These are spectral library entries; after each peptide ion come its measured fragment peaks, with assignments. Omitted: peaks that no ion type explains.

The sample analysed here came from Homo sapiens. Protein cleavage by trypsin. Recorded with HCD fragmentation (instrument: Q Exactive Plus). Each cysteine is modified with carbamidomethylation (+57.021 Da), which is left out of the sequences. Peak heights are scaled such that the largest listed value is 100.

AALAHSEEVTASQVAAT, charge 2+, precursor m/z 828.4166
115.087  11.2 = a_2 / 120.065  16.0 = y_1 / 143.081  19.0 = b_2 / 171.113  24.8 = internal VA / 173.092  49.3 = y_2-H2O
191.102  20.6 = y_2 / 200.139  9.4 = internal QV-CO / 216.098  56.6 = internal SQ / 228.134  13.4 = internal QV / 242.150  16.7 = internal VAA
244.129  47.7 = y_3-H2O / 256.165  10.8 = b_3 / 269.124  12.0 = internal ASQ-H2O / 287.135  16.0 = internal ASQ / 299.172  10.4 = internal QVA
315.166  25.0 = internal SQV / 343.197  14.0 = y_4-H2O / 386.203  19.0 = internal ASQV / 388.182  12.9 = internal TASQ / 464.262  17.4 = b_5
496.246  68.8 = b_10-H2O++ / 505.251  52.2 = b_10++ / 531.764  100.0 = b_11-H2O++ / 540.769  35.7 = b_11++ / 575.281  47.9 = b_12-H2O++
584.288  38.9 = b_12++ / 630.307  10.9 = y_7-NH3 / 639.311  45.1 = b_13-H2O++ / 648.316  33.3 = b_13++ / 680.335  15.1 = b_7
697.849  31.0 = b_14++ / 809.378  43.3 = b_8 / 908.447  94.7 = b_9 / 991.487  35.4 = b_10-H2O / 1009.497  44.6 = b_10
1062.524  35.3 = b_11-H2O / 1080.530  43.3 = b_11 / 1149.559  26.1 = b_12-H2O / 1167.568  24.1 = b_12 / 1277.598  33.4 = b_13-H2O
1295.615  36.2 = b_13 / 1394.704  13.8 = b_14
Probability: 0.99

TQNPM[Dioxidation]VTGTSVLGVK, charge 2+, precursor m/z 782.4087
129.102  18.8 = y_1-H2O / 130.086  9.3 = y_1-NH3 / 147.113  17.7 = y_1 / 171.112  7.0 = internal LG / 201.123  6.7 = internal VT
202.119  5.4 = a_2 / 212.103  14.1 = b_2-H2O / 213.087  11.1 = b_2-NH3 / 230.114  100.0 = b_2 / 243.109  6.4 = internal QN
261.091  9.5 = internal PM[Dioxidation] / 303.204  11.9 = y_3 / 327.131  11.7 = b_3-NH3 / 344.156  21.9 = b_3 / 360.159  7.6 = internal PM[Dioxidation]V
364.152  5.4 = internal M[Dioxidation]VT / 416.288  7.1 = y_4 / 474.201  5.1 = internal NPM[Dioxidation]V / 610.831  37.9 = y_12++ / 760.458  18.9 = y_8
861.506  30.2 = y_9 / 960.575  11.4 = y_10 / 1123.593  8.2 = y_11 / 1220.656  64.3 = y_12 / 1334.701  24.9 = y_13
Probability: 0.90